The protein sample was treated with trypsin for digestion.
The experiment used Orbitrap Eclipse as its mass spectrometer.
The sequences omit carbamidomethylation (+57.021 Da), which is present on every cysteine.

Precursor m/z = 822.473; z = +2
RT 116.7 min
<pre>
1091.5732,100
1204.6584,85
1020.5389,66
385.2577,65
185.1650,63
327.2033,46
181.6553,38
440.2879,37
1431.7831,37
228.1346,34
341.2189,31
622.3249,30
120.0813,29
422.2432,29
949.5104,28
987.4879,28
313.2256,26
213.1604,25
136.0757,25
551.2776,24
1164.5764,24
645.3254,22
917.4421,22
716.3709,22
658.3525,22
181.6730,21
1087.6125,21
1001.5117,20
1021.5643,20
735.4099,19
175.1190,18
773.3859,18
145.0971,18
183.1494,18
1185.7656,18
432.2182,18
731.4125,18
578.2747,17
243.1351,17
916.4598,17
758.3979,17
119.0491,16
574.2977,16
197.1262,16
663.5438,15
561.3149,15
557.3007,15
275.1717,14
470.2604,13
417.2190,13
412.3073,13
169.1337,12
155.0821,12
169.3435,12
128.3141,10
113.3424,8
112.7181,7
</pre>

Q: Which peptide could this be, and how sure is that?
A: VIGGILAADVLAEFQK
Match confidence: 99%

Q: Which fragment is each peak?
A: [(1091.5732, "y10"), (1204.6584, "y11"), (1020.5389, "y9"), (185.1650, "a2"), (327.2033, "b4"), (440.2879, "b5"), (1431.7831, "y14"), (228.1346, "internal IGG"), (341.2189, "internal IGGI"), (622.3249, "y5"), (120.0813, "immonium F"), (422.2432, "y3"), (949.5104, "y8"), (213.1604, "b2"), (551.2776, "y4"), (735.4099, "y6"), (275.1717, "y2")]
Likely interfering peptide: ELLPVVDTPGIELVAAEAAAAGAER, charge 3, m/z 821.44; its peaks: y1 175.1190, b2 243.1351, y4 432.2182, y6 574.2977, y8 716.3709, y11 987.4879, b10 1021.5643